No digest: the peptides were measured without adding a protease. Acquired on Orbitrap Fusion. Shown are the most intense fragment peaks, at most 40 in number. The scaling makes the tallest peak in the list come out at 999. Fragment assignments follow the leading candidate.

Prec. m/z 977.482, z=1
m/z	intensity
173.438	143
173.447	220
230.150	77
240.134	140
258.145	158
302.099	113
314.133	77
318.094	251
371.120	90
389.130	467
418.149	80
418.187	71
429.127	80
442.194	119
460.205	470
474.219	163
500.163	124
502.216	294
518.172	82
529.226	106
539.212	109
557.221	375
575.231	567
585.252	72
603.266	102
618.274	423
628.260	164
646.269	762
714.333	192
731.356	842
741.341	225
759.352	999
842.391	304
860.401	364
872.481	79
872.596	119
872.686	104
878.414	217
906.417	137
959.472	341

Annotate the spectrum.
- 230.15: a2
- 258.15: b2
- 302.10: int DDA
- 318.09: int SDD
- 389.13: int SDDA
- 442.19: b4-H2O
- 460.21: b4
- 557.22: b5-H2O
- 575.23: b5
- 618.27: a6
- 628.26: b6-H2O
- 646.27: b6
- 731.36: a7
- 741.34: b7-H2O
- 759.35: b7
- 842.39: b8-H2O
- 860.40: b8
- 959.47: prec-H2O

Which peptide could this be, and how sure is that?
KESDDALTV 0.99

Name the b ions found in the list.
b2, b4, b5, b6, b7 and b8.

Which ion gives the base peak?
That's b7 at m/z 759.352, in other words the first 7 residues (KESDDAL), charge 1+.

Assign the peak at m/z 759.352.
m/z 759.352 = b7; the first 7 residues (KESDDAL), charge 1+.